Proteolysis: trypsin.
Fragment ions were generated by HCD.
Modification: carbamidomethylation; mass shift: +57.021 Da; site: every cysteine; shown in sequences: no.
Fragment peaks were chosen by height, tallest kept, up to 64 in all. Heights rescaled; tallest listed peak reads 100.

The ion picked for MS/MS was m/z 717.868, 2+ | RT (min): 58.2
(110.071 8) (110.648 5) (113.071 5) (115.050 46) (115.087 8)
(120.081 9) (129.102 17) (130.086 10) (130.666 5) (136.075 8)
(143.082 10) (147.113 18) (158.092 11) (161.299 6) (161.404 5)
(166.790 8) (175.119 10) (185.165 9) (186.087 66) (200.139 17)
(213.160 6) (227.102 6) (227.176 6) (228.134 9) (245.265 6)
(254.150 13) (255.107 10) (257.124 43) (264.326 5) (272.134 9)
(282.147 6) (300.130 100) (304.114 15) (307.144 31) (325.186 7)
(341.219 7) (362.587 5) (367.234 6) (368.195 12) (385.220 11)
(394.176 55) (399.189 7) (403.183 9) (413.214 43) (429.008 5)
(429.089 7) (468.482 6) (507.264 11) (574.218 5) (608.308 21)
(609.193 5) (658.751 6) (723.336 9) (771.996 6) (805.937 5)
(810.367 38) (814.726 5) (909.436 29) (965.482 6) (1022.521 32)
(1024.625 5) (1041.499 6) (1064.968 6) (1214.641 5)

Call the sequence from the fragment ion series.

A precursor at m/z 717.868 with charge 2+ means a neutral mass of 1433.721 Da.

Series: y; read from: C-terminus; start: water plus a proton (19.018):
y1 147.113: +128.095 = K
y2 307.144: +160.031 = C(+57.02)
y3 394.176: +87.032 = S
y4 507.264: +113.088 = L/I
y5 608.308: +101.044 = T
y6 723.336: +115.028 = D
y7 810.367: +87.031 = S
y8 909.436: +99.069 = V
y9 1022.521: +113.085 = L/I
Gap between the last y ion and the whole peptide (MH+): 412.21 = an unassigned stretch

The b ladder begins at 1.007 (a proton) and is read from the N-terminus:
b(n) 115.050: +114.043 = a gap consistent with N, or G + G
b(n) 186.087: +71.037 = A
b(n) 300.130: +114.043 = N
b(n) 413.214: +113.084 = L/I

What the steps support is {114.043}ANLLVSDTLSCK; they leave the rest open. L is written for L/I.

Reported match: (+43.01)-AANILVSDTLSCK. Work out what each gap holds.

Gap 114.043 -> (+43.01)-A (114.043)
Calculated mass 1433.718 Da; observed 1433.721 Da.

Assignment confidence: 99%
Assignments:
147.113 → y1
307.144 → y2
394.176 → y3
507.264 → y4
608.308 → y5
723.336 → y6
810.367 → y7
909.436 → y8
1022.521 → y9
115.050 → b1
186.087 → b2
300.130 → b3
413.214 → b4
129.102 → y1-H2O
130.086 → y1-NH3
158.092 → a2
272.134 → a3
385.220 → a4
185.165 → LV-CO internal
200.139 → NI-CO internal
213.160 → LV internal
227.176 → IL internal
228.134 → NI internal
304.114 → SDT internal
341.219 → NIL internal
403.183 → VSDT internal